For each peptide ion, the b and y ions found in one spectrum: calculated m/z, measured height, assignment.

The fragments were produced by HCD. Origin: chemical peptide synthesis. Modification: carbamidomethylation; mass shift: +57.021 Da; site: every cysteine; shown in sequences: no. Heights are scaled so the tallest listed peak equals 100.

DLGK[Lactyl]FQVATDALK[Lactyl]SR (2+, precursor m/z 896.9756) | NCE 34
175.119	21	y1
229.118	31	b2
262.151	16	y2
286.140	6	b3
462.267	11	y3
486.256	21	b4
575.351	7	y4
633.324	9	b5
646.388	37	y5
761.415	14	y6
862.463	32	y7
933.500	100	y8
1032.568	52	y9
1160.627	46	y10
1307.695	79	y11
1564.833	4	y13

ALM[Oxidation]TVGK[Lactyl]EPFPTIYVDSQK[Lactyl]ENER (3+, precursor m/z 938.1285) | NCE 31
175.119	56	y1
185.128	34	b2
304.162	16	y2
332.164	6	b3
418.204	25	y3
433.212	17	b4
508.260	15	b9^2
532.280	12	b5
547.247	13	y4
589.301	6	b6
680.844	4	b12^2
747.363	37	y5
789.417	27	b7
825.902	14	y13^2
868.452	9	b15^2
875.422	24	y6
899.436	8	y14^2
918.460	33	b8
962.454	66	y7
969.482	1	b17^2
1012.484	25	y16^2
1033.511	10	b18^2
1077.481	100	y8
1162.581	30	b10
1176.549	64	y9
1190.587	3	y19^2
1241.111	13	y20^2
1339.612	76	y10
1452.697	12	y11
1473.766	3	b13
1553.744	17	y12
1650.797	26	y13

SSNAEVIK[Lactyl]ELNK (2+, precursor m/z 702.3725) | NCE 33
147.113	32	y1
175.071	16	b2
261.156	31	y2
289.114	28	b3
360.151	30	b4
374.240	31	y3
489.194	20	b5
503.282	36	y4
588.262	8	b6
701.346	2	b7
703.398	72	y5
816.483	100	y6
915.551	72	y7
1044.594	67	y8
1115.631	27	y9
1229.674	8	y10

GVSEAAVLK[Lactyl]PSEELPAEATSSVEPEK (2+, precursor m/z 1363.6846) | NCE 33
373.208	24	y3
515.246	39	b6
614.314	35	b7
688.351	11	y6
727.398	18	b8
876.431	11	y8
1244.600	64	y12
1357.685	15	y13
1799.854	100	y17

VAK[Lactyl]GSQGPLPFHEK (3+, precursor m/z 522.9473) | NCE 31
147.113	15	y1
171.113	22	b2
207.111	1	y3^2
258.145	9	b5^2
276.155	11	y2
322.174	2	b6^2
329.171	30	y5^2
350.685	16	b7^2
371.229	16	b3
385.713	1	y6^2
399.211	5	b8^2
413.214	22	y3
428.250	4	b4
434.240	4	y7^2
455.753	1	b9^2
462.751	5	y8^2
515.282	4	b5
526.780	1	y9^2
560.283	6	y4
570.296	6	y10^2
598.807	5	y11^2
643.341	1	b6
657.336	100	y5
698.865	12	y12^2
700.362	27	b7
734.383	6	y13^2
770.420	7	y6
797.415	1	b8
867.472	17	y7
910.499	1	b9
924.494	12	y8
1052.552	1	y9
1139.584	2	y10
1196.606	7	y11

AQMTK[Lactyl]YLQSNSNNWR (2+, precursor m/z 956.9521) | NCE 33
175.119	29	y1
200.103	60	b2
331.143	8	b3
361.198	10	y2
432.191	6	b4
475.241	9	y3
589.284	6	y4
632.307	7	b5
676.316	13	y5
790.359	20	y6
877.391	75	y7
921.434	8	y14^2
1005.450	77	y8
1118.534	83	y9
1281.597	100	y10
1481.713	27	y11
1582.761	29	y12
1713.801	16	y13

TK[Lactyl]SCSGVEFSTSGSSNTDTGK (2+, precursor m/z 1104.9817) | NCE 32
147.113	3	y1
302.171	66	b2
420.209	27	y4
809.364	16	y8
866.385	13	y9
953.417	45	y10
1054.465	14	y11
1141.497	45	y12
1288.565	6	y13
1417.608	100	y14
1516.676	22	y15
1573.698	28	y16
1660.730	9	y17

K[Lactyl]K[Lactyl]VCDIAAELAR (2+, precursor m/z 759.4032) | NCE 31
175.119	25	y1
246.156	8	y2
359.240	17	y3
401.239	100	b2
429.738	1	y8^2
488.283	11	y4
500.308	42	b3
559.287	1	y10^2
559.320	18	y5
630.357	41	y6
636.829	1	b10^2
743.441	31	y7
775.365	1	b5
858.468	25	y8
888.450	1	b6
959.487	8	b7
1030.524	2	b8
1117.567	1	y10
1159.566	2	b9
1272.650	1	b10